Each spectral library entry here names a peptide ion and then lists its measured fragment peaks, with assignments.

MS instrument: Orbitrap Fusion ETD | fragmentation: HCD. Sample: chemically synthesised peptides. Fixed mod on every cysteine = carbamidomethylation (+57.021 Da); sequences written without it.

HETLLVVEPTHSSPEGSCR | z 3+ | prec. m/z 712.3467
110.071/1.000 [imm(H)]
129.102/0.126
136.075/0.130
147.112/0.129
147.389/0.114
147.431/0.154
178.215/0.744
225.094/0.106 [HS internal]
239.111/0.161 [a(2)]
245.113/0.139
249.097/0.158 [b(2)-H2O]
267.109/0.899 [b(2)]
297.446/0.136
328.221/0.114 [TLL internal]
366.962/0.131
378.506/0.115
434.148/0.124
479.204/0.152 [y(4)]
481.236/0.123 [b(4)]
508.710/0.150 [y(9)²⁺]
594.319/0.252 [b(5)]
607.758/0.878 [y(11)²⁺]
672.276/0.196 [y(12)²⁺]
693.385/0.241 [b(6)]
694.331/0.470
702.831/0.141
703.332/0.158
705.292/0.711 [y(6)]
706.324/0.629
706.668/0.417 [prec-NH3³⁺]
771.344/0.470 [y(14)²⁺]
828.386/0.172
879.363/0.889
921.501/0.185 [b(8)]
934.954/0.578 [y(17)²⁺]
999.957/0.173
1016.412/0.195 [y(9)]
1214.510/0.640 [y(11)]
1343.532/0.167
1873.896/0.150
Reliability: near certain, 99%

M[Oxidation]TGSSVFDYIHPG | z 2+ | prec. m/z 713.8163
110.071/0.855 [imm(H)]
112.075/0.223
120.081/0.491 [imm(F)]
129.102/0.270
136.076/0.424 [imm(Y)]
140.070/0.156
147.113/0.175
147.413/0.148
157.097/0.247
159.091/0.240
173.092/0.694 [y(2)]
175.119/0.155
178.208/0.100
183.148/0.142
185.092/0.204 [b(2)-CH4SO]
211.144/0.155
221.095/0.413 [a(2)]
249.090/1.000 [b(2)]
251.151/0.179 [IH internal]
292.140/0.274 [y(3)-H2O]
310.150/0.852 [y(3)]
375.134/0.164 [b(4)-H2O]
393.144/0.196 [b(4)]
400.266/0.211
414.212/0.227 [YIH internal]
529.244/0.173 [DYIH internal]
586.297/0.284 [y(5)]
648.314/0.229
676.306/0.486 [b(12)²⁺]
701.321/0.403 [y(6)]
704.834/0.210
775.374/0.157
848.392/0.879 [y(7)]
862.406/0.209
947.455/0.266 [y(8)]
949.441/0.153
1006.456/0.297
1034.498/0.419 [y(9)]
1121.529/0.243 [y(10)]
1178.540/0.570 [y(11)]
Reliability: near certain, 99%